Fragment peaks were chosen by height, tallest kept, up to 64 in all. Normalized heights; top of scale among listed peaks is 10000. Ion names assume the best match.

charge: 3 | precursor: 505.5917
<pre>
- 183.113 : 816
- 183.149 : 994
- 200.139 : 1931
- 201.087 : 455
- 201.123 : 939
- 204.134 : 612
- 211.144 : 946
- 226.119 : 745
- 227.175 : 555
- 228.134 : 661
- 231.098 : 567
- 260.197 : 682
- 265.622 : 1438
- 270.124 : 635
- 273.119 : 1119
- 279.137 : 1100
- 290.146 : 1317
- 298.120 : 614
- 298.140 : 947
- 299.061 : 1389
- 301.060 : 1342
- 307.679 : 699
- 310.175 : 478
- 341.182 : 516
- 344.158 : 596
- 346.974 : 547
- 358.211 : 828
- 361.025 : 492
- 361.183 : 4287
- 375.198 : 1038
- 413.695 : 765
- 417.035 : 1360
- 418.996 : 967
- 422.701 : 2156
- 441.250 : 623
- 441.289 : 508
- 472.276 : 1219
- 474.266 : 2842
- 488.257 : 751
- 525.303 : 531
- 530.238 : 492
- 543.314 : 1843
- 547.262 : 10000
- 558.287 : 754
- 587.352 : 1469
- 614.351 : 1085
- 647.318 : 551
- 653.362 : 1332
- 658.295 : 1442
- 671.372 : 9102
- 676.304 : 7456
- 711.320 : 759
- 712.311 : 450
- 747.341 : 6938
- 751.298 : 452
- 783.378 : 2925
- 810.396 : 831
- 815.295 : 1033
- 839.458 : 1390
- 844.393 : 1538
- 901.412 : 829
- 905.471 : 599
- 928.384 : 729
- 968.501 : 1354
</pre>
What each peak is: 547.262 y4+, 671.372 b7+, 676.304 y5+, 747.341 y6+, 361.183 y3+, 422.701 y7++, 543.314 b5+, 844.393 y7+, 658.295 y5-H2O+, 265.622 y4-NH3++, 839.458 b9+, 968.501 b10+, 653.362 b7-H2O+, 290.146 y2+, 472.276 b4+, 273.119 y2-NH3+, 614.351 b6+, 298.140 PAE internal, 901.412 y8+, 413.695 y7-H2O++, 226.119 AGP internal, 307.679 b6++, 344.158 y3-NH3+, 231.098 TE internal, 525.303 b5-H2O+, 341.182 b3-H2O+, 530.238 y4-NH3+, 201.087 AE internal
Top hit: KTEIAAGPAEWADR
Reliability: confident
Modifications: none
Chemical formula: C66H103N19O22
Precursor mass error: +0.5 ppm
Share of listed intensity explained: 65%
Backbone bonds with an ion: 9 of 13
Protein: Uncharacterized protein (CT1035, Q8KDL2)
Residues: 125-138
Taxon: Chlorobaculum tepidum
Precursor neutral mass: 1513.753 Da

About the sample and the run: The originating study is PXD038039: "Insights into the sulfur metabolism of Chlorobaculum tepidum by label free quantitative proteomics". organism=Chlorobaculum tepidum TLS. Sample conditions: material: whole cell lysate; time: 20 hours post incubation. Proteolytic enzyme: trypsin. Tandem mass spectra were obtained by HCD.